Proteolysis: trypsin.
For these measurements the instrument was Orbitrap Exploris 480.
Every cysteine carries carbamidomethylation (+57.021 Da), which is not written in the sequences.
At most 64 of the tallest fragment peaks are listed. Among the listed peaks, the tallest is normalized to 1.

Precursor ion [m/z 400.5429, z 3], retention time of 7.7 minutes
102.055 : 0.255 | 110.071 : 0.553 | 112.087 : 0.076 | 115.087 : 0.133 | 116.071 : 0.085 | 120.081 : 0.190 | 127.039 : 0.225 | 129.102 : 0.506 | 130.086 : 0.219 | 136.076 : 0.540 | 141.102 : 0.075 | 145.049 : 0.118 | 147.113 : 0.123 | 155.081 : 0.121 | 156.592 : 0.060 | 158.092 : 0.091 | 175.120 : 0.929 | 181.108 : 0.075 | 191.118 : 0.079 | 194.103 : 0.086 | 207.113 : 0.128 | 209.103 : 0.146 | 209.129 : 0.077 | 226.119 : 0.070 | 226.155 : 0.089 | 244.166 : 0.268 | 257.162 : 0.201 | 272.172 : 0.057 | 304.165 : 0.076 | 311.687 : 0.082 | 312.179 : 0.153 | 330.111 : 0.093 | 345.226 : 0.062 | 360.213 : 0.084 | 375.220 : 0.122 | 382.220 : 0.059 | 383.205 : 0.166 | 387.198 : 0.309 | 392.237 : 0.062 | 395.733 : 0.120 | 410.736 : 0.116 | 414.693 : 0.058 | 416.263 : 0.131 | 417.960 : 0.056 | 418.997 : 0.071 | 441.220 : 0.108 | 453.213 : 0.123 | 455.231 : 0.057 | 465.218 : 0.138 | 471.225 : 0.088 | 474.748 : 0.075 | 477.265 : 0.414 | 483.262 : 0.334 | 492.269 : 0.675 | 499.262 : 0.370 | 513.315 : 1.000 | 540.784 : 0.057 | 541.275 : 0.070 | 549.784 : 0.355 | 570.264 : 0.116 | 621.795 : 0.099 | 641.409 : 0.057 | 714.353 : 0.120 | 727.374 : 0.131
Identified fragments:
ion	m/z
y1	175.120
y3	387.198
y3^2+	194.103
y7	727.374
y9^2+	499.262
y10^2+	549.784
b7	714.353
y1-NH3	158.092
y10-H2O^2+	540.784
y10-NH3^2+	541.275
b4-H2O	455.231
imm. R-NH3	112.087
Interpretation: TTNRPSGVPDR
Chance of being right: 99%
Modified residues: none
Theoretical neutral mass: 1198.6054 Da
Mass error: +1.2 ppm
Residues the ladder does not order: N3-R4, P5-G7, P9-D10